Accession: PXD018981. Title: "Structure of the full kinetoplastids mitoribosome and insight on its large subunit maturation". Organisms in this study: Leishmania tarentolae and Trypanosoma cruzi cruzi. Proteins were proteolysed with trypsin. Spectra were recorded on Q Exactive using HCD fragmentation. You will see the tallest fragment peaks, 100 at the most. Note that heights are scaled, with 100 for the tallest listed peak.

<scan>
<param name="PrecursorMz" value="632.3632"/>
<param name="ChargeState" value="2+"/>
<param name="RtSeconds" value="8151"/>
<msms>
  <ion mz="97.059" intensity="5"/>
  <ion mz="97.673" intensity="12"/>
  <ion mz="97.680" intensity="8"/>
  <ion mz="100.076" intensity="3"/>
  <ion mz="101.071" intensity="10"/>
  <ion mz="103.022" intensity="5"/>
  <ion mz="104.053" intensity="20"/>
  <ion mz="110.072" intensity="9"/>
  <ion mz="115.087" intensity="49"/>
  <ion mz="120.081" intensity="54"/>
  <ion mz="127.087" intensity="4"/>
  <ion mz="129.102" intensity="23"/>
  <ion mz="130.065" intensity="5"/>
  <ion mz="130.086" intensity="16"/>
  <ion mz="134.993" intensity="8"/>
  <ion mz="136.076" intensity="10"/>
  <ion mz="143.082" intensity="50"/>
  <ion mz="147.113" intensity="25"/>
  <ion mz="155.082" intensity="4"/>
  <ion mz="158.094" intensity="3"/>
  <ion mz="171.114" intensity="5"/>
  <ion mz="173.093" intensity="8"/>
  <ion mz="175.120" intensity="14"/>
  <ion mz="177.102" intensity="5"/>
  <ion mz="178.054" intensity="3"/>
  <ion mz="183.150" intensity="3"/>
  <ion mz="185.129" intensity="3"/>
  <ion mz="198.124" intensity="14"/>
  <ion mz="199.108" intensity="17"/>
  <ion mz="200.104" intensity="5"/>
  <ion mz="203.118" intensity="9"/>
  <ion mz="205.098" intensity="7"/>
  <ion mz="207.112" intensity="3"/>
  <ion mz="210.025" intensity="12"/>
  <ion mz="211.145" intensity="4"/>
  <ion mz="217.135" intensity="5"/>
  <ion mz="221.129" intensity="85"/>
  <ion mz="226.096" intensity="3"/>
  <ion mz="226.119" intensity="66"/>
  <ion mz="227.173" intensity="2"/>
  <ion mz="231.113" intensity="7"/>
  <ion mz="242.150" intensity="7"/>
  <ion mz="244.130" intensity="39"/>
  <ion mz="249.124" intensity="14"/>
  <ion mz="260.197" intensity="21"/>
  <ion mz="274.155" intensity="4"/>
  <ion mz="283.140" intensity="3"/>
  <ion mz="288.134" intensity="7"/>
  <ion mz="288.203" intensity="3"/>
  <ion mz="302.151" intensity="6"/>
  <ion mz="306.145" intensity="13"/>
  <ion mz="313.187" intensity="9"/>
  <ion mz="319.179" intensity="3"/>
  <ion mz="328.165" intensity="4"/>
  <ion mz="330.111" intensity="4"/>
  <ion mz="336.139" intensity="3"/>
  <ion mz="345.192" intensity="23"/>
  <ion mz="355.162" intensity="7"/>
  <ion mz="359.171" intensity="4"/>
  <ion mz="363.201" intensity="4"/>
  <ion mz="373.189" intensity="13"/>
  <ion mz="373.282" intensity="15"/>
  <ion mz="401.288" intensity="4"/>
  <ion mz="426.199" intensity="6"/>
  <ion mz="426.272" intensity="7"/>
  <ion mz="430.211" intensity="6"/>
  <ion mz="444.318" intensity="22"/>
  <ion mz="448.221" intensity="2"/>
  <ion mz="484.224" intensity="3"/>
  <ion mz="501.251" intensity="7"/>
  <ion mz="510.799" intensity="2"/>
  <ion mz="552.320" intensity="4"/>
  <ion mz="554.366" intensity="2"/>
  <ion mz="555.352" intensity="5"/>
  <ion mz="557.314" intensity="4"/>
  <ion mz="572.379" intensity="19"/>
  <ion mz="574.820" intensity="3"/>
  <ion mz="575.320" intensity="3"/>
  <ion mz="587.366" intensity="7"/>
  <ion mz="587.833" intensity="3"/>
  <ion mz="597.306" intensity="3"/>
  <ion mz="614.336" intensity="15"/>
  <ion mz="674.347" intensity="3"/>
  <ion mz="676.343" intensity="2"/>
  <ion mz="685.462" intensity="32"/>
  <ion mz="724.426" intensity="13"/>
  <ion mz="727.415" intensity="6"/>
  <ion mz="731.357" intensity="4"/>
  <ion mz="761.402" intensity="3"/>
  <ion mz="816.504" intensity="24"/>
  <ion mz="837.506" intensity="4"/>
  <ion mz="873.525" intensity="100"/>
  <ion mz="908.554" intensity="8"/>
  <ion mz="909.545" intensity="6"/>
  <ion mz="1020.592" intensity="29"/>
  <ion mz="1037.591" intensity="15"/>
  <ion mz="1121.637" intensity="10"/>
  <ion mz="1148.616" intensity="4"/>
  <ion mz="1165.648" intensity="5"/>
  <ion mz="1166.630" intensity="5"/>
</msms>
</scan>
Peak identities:
147.11 y1
260.20 y2
373.28 y3
444.32 y4
572.38 y5
685.46 y6
816.50 y7
873.53 y8
1020.59 y9
510.80 y9 2+
1121.64 y10
143.08 b2
244.13 b3
448.22 b5
129.10 y1-H2O
130.09 y1-NH3
555.35 y5-NH3
552.32 y10-H2O 2+
587.83 y11-H2O 2+
226.12 b3-H2O
373.19 b4-H2O
430.21 b5-H2O
115.09 a2
155.08 internal AT-H2O
173.09 internal AT
177.10 internal FG-CO
185.13 internal AL
200.10 internal QA
205.10 internal FG
221.13 internal TF-CO
231.11 internal TF-H2O
242.15 internal LQ
249.12 internal TF
288.13 internal TFG-H2O
302.15 internal GML
306.15 internal TFG
313.19 internal LQA
336.14 internal FGM
426.27 internal LQAL
101.07 Q immonium
104.05 M immonium
120.08 F immonium
Suggested sequence: AATFGMLQALLK
ID confidence: confident, 99%
Molecular formula: C58H98N14O15S
Cleavages seen: 10 of 11
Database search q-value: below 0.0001
Species: Leishmania tarentolae
Order not shown by the fragments: none